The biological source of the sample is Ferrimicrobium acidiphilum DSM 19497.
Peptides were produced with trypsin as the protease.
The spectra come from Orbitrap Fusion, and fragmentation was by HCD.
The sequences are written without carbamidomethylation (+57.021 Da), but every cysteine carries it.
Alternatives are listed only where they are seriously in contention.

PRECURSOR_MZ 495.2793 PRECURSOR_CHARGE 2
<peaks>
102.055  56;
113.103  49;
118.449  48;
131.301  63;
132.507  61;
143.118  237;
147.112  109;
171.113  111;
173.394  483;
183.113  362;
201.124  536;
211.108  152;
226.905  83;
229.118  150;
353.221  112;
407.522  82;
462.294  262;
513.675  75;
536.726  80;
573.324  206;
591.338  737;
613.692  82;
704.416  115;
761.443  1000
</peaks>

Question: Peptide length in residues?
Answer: Length: 9 residues.

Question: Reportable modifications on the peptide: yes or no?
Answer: None.

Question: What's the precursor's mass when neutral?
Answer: Subtract 1.00728 from the m/z and multiply the result by 2: 988.544 Da.

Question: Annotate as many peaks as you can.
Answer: [(102.055, "a1"), (143.118, "internal-GL-CO"), (147.112, "y1"), (171.113, "internal-GL"), (201.124, "a2"), (211.108, "b2-H2O"), (229.118, "b2"), (462.294, "y4"), (573.324, "y5-H2O"), (591.338, "y5"), (704.416, "y6"), (761.443, "y7")]

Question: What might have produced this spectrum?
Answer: EVGLETTLK, 99%

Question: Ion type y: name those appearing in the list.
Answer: y1, y4, y5, y6 and y7.

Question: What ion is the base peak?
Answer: The ion observed at m/z 761.443 is y7. It represents the last 7 residues (GLETTLK), charge 1+.

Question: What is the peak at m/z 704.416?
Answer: m/z 704.416, ion y6, the last 6 residues (LETTLK), charge 1+.